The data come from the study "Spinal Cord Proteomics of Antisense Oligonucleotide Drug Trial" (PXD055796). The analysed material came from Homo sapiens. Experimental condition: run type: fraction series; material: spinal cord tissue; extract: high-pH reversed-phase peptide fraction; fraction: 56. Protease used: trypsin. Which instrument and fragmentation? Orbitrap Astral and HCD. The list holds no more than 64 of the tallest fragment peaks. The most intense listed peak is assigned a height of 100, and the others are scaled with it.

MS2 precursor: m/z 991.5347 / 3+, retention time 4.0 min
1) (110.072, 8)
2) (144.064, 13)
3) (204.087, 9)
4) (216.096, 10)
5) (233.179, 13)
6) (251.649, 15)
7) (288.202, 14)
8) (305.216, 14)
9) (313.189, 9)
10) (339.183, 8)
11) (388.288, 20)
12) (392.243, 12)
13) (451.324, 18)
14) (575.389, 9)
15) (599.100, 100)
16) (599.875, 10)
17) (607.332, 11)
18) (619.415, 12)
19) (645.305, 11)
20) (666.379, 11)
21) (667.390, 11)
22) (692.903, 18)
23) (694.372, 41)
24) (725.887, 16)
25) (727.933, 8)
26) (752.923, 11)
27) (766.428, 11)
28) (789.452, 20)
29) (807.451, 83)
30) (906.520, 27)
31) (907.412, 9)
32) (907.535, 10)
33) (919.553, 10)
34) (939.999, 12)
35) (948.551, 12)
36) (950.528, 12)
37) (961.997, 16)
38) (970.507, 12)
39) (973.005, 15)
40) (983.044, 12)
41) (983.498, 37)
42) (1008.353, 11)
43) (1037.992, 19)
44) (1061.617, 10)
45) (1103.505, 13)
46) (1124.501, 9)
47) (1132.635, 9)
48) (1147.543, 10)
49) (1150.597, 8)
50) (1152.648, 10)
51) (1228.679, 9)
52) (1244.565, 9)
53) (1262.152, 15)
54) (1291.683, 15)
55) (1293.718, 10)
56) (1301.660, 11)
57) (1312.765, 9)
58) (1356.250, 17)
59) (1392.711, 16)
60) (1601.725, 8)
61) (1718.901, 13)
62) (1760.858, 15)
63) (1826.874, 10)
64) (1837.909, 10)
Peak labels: y1 +K(tmtpro) 451.324, y4 +GEE 766.428, y5++ +K(tmtpro) 599.875, y6 +N 1312.765, y8++ +AA 727.933, b1 +(tmtpro)-S 392.243, b3 +QS 607.332, b4 +S 694.372, b5 +I 807.451, b6 +V 906.520, b8 +PE 1132.635, b5-H2O 789.452, a4 666.379, cleaved tag 305.216
Proposed sequence: (tmtpro)-SQSSIVPEEEQAANK(tmtpro)GEEK(tmtpro)
Confidence in the match: near certain
Molecular formula: C108[13C]21H213N27[15N]6O45 | Calculated mass: 2971.5920 Da | Precursor error: -3.3 ppm | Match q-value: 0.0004 | Taxon: Homo sapiens